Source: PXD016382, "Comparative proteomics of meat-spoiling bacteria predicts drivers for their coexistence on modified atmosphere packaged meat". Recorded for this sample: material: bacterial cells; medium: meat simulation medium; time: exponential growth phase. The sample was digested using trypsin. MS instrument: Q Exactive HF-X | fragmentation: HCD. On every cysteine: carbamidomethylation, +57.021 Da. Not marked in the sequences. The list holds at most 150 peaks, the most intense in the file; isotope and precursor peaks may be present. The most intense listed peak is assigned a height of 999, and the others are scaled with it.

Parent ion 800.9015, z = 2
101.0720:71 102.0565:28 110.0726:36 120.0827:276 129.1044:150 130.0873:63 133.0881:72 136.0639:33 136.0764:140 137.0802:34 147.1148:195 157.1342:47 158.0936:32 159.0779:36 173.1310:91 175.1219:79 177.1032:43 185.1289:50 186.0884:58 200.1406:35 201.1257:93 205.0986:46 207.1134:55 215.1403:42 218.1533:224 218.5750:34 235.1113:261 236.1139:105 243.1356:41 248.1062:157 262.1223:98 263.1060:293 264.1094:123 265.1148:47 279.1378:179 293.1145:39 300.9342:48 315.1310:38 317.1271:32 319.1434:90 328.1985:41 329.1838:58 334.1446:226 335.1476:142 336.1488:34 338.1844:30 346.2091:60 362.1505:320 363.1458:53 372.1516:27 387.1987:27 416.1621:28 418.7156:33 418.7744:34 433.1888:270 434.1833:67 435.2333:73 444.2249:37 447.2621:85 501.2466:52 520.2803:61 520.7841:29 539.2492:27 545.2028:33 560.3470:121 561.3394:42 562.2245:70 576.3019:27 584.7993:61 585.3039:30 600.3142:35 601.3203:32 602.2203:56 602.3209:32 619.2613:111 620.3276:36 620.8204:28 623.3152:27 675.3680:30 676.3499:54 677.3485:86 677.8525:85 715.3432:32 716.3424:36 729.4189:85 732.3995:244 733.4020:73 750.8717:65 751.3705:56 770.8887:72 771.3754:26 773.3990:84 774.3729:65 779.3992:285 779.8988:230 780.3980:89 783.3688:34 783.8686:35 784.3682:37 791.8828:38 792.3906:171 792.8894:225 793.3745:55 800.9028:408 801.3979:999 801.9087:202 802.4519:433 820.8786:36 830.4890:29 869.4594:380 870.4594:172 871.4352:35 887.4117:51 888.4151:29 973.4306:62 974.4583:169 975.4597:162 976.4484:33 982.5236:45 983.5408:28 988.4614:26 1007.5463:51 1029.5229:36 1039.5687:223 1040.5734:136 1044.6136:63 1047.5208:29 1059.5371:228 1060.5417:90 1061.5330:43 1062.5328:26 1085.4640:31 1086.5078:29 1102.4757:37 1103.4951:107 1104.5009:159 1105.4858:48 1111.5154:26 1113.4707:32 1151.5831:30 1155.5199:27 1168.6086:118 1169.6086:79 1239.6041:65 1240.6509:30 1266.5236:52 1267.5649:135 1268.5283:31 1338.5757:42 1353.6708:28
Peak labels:
800.9028	precursor^2
869.4594	y8
362.1505	b3
120.0827	immonium F
433.1888	b4
732.3995	y7
792.8894	precursor-NH3^2 iso1
218.1533	y2
1039.5687	y10
147.1148	y1
870.4594	y8 iso1
792.3906	precursor-NH3^2
248.1062	b2
129.1044	y1-H2O
1040.5734	y10 iso1
560.3470	y5
1168.6086	y11
619.2613	b6
262.1223	internal-FN
201.1257	y2-NH3
677.3485	y13^2
677.8525	y13^2 iso1
447.2621	y4
1169.6086	y11 iso1
733.4020	y7 iso1
435.2333	y8^2
101.0720	immonium Q
130.0873	y1-NH3
520.2803	y10^2
346.2091	y3
329.1838	y3-NH3
186.0884	internal-NA
215.1403	internal-LT
315.1310	internal-NAE
110.0726	immonium H
620.3276	y12^2
200.1406	y2-H2O
545.2028	b5-NH3
158.0936	internal-NA-CO
675.3680	y6
1151.5831	y11-NH3
520.7841	y10^2 iso1
416.1621	b4-NH3
102.0565	immonium E
576.3019	y11-NH3^2
Sequences that fit:
1) [Carbamyl]-GFNAEGIHGDLTQAK - 0.90
Chemical formula: C68H105N21O24
Calculated mass: 1599.7641 Da
Bond coverage: 13 of 14
Organism: Brochothrix thermosphacta
Precursor neutral mass: 1599.788 Da
Order taken from the database: G1-F2